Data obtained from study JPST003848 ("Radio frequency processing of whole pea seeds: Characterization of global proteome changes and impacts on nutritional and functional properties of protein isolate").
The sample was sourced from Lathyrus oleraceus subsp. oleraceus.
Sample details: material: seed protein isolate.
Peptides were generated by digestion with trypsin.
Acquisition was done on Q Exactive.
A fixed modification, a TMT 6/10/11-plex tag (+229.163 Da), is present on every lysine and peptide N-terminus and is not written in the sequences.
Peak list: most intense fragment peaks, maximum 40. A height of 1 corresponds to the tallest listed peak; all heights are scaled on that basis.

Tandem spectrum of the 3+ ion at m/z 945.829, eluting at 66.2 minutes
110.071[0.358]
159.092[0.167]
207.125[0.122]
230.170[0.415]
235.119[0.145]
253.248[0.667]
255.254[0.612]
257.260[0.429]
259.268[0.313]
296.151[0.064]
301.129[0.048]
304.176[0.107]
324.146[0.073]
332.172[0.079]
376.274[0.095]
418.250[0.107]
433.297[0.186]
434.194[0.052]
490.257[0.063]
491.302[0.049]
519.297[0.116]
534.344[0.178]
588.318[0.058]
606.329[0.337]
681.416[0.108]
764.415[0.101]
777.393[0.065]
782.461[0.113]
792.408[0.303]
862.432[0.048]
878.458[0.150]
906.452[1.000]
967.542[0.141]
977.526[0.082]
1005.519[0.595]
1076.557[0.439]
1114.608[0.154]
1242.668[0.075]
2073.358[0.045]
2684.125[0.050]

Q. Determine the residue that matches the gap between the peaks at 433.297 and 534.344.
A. The spacing comes out at 101.047. That corresponds to threonine (T), residue mass 101.048.

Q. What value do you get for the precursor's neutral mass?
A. Mass (neutral) 2834.465 Da, computed as (m/z − 1.00728) × 3.

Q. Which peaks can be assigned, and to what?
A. 376.27: y(1)+ +K | 433.30: y(2)+ +G | 534.34: y(3)+ +T | 681.42: y(4)+ +F | 782.46: y(5)+ +T | 967.54: y(7)+ +GQ | 1114.61: y(8)+ +F | 1242.67: y(9)+ +Q | 418.25: b(2)+ +TS | 519.30: b(3)+ +T | 606.33: b(4)+ +S | 792.41: b(5)+ +W | 906.45: b(6)+ +N | 1005.52: b(7)+ +V | 1076.56: b(8)+ +A | 588.32: b(4)-H2O+ | 491.30: a(3)+ | 764.42: a(5)+ | 878.46: a(6)+ | 977.53: a(7)+ | 207.13: internal PH-CO | 235.12: internal PH | 296.15: internal HW-CO | 301.13: internal WN | 324.15: internal HW | 332.17: internal PPH | 110.07: H immonium | 159.09: W immonium | 230.17: cleaved tag

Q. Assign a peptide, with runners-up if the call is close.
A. TSTSWNVAPPHWQFGQTFTGK
ID confidence: 99%
Other candidates: none